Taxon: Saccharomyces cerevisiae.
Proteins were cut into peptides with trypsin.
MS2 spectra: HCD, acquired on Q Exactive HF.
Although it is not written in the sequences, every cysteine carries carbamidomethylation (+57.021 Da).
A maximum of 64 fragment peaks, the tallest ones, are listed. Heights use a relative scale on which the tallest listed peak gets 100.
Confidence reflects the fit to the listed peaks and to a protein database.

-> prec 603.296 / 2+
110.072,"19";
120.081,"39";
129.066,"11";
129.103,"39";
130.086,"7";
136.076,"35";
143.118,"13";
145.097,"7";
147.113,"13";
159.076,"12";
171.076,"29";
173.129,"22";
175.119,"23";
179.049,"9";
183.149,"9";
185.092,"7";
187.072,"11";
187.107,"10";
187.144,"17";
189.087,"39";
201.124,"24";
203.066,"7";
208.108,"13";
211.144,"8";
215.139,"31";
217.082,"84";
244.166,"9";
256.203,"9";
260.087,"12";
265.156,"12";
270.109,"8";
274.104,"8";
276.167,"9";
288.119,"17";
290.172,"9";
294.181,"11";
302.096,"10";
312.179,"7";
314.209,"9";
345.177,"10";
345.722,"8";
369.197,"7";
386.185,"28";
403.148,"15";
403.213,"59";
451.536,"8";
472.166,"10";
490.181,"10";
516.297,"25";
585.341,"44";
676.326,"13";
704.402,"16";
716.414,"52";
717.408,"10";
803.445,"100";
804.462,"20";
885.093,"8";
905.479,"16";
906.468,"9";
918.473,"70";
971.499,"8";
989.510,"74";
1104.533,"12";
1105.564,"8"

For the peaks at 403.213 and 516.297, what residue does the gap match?
With a residue mass of 113.084, leucine or isoleucine (L/I) matches the gap of 113.084.

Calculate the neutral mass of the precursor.
1204.577 Da, calculated as (m/z − 1.00728) × 2.

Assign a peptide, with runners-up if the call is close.
TDADSISLPMR (99%)

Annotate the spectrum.
y(1) 175.119; y(3) 403.213; y(4) 516.297; y(6) 716.414; y(7) 803.445; y(8) 918.473; y(9) 989.510; y(10) 1104.533; b(2) 217.082; b(3) 288.119; b(4) 403.148; b(5) 490.181; y(3)-NH3 386.185; y(9)-H2O 971.499; b(3)-H2O 270.109; b(5)-H2O 472.166; a(2) 189.087; internal DA-CO 159.076; internal SI-CO 173.129; internal LP-CO 183.149; internal DA 187.072; internal SI 201.124; internal DS 203.066; internal LP 211.144; internal ADS 274.104; internal DAD 302.096; internal ISL 314.209

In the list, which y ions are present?
y1, y3, y4, y6, y7, y8, y9 and y10.